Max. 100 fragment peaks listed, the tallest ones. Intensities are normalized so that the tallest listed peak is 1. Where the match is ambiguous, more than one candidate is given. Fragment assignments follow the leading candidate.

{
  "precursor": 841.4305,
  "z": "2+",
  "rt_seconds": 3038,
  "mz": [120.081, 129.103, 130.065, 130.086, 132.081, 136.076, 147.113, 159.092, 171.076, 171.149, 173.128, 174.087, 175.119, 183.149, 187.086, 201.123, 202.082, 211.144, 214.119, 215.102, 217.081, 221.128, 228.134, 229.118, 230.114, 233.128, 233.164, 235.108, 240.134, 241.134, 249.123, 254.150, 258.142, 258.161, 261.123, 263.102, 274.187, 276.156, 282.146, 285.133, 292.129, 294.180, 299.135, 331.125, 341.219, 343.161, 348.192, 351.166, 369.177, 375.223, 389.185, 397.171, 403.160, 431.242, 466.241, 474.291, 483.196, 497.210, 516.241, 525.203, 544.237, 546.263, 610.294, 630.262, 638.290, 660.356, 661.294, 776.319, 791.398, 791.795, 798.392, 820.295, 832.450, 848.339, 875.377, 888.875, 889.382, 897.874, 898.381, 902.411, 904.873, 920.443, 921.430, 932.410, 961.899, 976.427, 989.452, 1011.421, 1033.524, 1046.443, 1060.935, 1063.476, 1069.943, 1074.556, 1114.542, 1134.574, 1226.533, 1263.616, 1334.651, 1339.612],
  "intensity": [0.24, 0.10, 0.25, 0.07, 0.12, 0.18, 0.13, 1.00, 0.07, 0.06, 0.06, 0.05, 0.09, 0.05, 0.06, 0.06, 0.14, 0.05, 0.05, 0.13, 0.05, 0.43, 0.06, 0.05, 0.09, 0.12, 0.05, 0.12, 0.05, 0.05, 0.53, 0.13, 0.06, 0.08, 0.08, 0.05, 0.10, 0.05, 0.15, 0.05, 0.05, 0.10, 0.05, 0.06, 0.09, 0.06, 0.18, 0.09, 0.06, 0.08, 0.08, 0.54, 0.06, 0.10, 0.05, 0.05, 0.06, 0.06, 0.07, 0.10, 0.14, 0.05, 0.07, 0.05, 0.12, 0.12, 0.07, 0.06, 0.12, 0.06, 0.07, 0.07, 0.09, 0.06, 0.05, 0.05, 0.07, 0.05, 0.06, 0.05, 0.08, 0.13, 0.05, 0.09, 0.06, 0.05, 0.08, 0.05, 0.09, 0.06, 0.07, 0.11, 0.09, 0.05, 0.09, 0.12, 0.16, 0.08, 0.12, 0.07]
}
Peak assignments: 120.081: imm. F, 129.103: y1-H2O, 130.086: y1-NH3, 147.113: y1, 221.128: a2, 249.123: b2, 258.142: y2-H2O, 276.156: y2, 348.192: b3, 375.223: y3, 474.291: y4, 660.356: y6, 791.398: y7, 920.443: y8, 1033.524: y9, 1134.574: y10, 1263.616: y11, 1334.651: y12
Interpretation: TFVAETLEMGEVVEK
ID confidence: 0.90
Modified residues: none | Calculated monoisotopic mass: 1680.8280 Da | Precursor mass error: +10.9 ppm | Protein match: A-kinase anchor protein 9 (AKAP9, Q99996) | Position in protein: 922-936 | Protein's organism: Homo sapiens

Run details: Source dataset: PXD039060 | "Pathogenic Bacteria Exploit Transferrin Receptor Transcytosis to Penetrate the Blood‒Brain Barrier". Sample from Homo sapiens. Recorded for this sample: strain: HBMEC (human brain microvascular endothelial cells). Proteolysis was carried out with trypsin. Instrument used: Q Exactive HF. Fragmentation used: HCD.